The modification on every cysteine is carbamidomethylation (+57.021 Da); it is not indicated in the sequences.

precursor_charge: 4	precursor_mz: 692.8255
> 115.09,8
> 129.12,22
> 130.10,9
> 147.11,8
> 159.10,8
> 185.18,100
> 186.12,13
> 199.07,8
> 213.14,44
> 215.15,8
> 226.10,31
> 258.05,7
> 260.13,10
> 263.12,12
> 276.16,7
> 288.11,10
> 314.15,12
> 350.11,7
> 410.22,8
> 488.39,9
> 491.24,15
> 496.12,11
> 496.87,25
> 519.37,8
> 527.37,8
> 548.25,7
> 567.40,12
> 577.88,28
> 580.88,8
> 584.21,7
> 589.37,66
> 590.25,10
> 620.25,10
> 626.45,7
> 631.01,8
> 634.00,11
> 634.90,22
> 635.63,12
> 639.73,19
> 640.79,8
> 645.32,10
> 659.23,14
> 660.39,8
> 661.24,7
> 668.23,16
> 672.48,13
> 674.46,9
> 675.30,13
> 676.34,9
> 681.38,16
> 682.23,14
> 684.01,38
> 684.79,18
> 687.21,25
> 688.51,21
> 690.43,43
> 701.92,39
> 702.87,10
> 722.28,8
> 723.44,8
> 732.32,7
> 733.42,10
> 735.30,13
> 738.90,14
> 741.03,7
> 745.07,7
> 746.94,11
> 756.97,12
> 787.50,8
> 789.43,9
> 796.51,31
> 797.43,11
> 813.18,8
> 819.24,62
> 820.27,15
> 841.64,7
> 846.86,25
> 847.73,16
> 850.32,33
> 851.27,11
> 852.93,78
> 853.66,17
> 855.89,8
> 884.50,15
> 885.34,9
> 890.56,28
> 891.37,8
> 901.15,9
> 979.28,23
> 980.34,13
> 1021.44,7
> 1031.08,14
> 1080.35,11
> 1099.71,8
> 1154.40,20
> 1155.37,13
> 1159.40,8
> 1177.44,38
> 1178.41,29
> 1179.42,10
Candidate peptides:
- VLTWAHYHKDDPQPTEDDESKEK	99%
Modifications: none | Formula: C121H178N32O43 | Precursor error: +0.1 ppm | Explained intensity: 49% | Precursor neutral mass: 2767.273 Da
Explained peaks: 147.11: y1 +K | 276.16: y2 +E | 491.24: y4 +SK | 620.25: y5 +E | 735.30: y6 +D | 850.32: y7 +D | 979.28: y8 +E | 1080.35: y9 +T | 1177.44: y10 +P | 589.37: y10(2+) | 701.92: y12(2+) +PQ | 1031.08: y17(2+) | 1099.71: y18(2+) +H | 819.24: y20(3+) +WA | 852.93: y21(3+) +T | 213.14: b2 +VL | 314.15: b3 +T | 626.45: b10(2+) | 684.01: b11(2+) +D | 732.32: b12(2+) +P | 796.51: b13(2+) +Q | 258.05: y2-H2O | 1159.40: y10-H2O | 690.43: b6-H2O | 787.50: b13-H2O(2+) | 185.18: a2 | 688.51: p-H2O(4+) | 159.10: Imm-W | 851.27: y7 M+1 | 980.34: y8 M+1 | 1178.41: y10 M+1

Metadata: The study covers Drosophila melanogaster and Homo sapiens. Sample conditions: strain: S2. Digest: trypsin. Analysis was carried out on Orbitrap Fusion. Fragments were measured at unit resolution, so match them within 0.5 m/z.